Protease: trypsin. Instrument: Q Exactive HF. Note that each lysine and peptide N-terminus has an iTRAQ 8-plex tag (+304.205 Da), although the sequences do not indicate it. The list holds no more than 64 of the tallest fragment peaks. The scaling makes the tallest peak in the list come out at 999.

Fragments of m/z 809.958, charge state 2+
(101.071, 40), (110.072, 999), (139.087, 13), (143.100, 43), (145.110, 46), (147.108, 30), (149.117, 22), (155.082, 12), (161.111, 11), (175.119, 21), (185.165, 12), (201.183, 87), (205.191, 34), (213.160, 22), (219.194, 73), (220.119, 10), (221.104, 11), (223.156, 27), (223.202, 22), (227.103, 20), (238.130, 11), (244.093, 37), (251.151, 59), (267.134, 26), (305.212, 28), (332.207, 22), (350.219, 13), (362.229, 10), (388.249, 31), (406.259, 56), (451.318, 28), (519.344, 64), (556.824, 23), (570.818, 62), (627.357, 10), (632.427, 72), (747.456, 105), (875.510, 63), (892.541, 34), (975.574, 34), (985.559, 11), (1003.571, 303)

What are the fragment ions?
- 267.134: y2
- 406.259: b1
- 519.344: b2
- 632.427: b3
- 747.456: b4
- 875.510: b5
- 1003.571: b6
- 570.818: b7²⁺
- 627.357: b8²⁺
- 985.559: b6-H2O
- 975.574: a6
- 185.165: LV-CO internal
- 213.160: LV internal
- 223.156: HL-CO internal
- 244.093: DQ internal
- 251.151: HL internal
- 350.219: HLV internal
- 101.071: immonium Q
- 110.072: immonium H
- 305.212: cleaved tag

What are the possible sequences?
TLLDQQHLVFT (0.99)

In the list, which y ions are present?
y2.

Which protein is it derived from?
Rho GTPase activating protein 1 (A0A3Q1HYN4), residues 486 to 496; it is shared, with other genes numbering 2.

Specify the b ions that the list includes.
b1, b2, b3, b4, b5, b6, b7 and b8.

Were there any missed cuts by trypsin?
It has none.